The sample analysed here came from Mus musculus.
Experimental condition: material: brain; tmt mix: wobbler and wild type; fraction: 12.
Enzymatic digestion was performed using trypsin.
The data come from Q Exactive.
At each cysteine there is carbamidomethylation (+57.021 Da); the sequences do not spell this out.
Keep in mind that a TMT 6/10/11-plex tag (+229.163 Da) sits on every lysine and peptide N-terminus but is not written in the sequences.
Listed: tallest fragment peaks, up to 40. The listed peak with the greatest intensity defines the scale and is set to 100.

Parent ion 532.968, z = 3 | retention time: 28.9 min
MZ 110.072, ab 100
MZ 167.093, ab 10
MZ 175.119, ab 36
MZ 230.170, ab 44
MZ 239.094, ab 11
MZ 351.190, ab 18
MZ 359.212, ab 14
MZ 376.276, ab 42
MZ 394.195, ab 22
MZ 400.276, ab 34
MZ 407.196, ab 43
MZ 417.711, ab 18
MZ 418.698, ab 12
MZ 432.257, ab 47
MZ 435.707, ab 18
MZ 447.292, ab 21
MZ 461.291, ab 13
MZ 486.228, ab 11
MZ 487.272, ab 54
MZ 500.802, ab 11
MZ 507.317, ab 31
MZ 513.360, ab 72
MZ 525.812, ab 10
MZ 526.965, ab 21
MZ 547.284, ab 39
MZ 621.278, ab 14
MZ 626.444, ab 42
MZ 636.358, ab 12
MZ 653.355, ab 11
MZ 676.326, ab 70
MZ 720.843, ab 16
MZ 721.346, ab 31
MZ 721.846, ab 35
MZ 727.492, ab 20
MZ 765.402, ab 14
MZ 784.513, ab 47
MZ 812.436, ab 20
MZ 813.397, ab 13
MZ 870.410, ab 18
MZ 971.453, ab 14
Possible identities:
1) GLLLTGHEDGTVR - very high
Elemental formula: C66[13C]4H118N19[15N]O22
Calculated monoisotopic mass: 1595.8834 Da
Protein: Lethal(2) giant larvae protein homolog 1 (Llgl1, Q80Y17)
Residues: 445-457
Protein's organism: Mus musculus
Precursor neutral mass: 1595.882 Da
Residues whose order the peaks leave open: G1-L2, G10-V12
Peak identities: 110.072 H immonium; 175.119 y1; 230.170 cleaved tag; 400.276 b2; 407.196 y7++; 432.257 y4; 435.707 y8++; 461.291 b7++; 486.228 y9++; 513.360 b3; 525.812 b8++; 526.965 parent-H2O+++; 547.284 y5; 626.444 b4; 653.355 b11-H2O++; 676.326 y6; 727.492 b5; 784.513 b6; 870.410 y8; 971.453 y9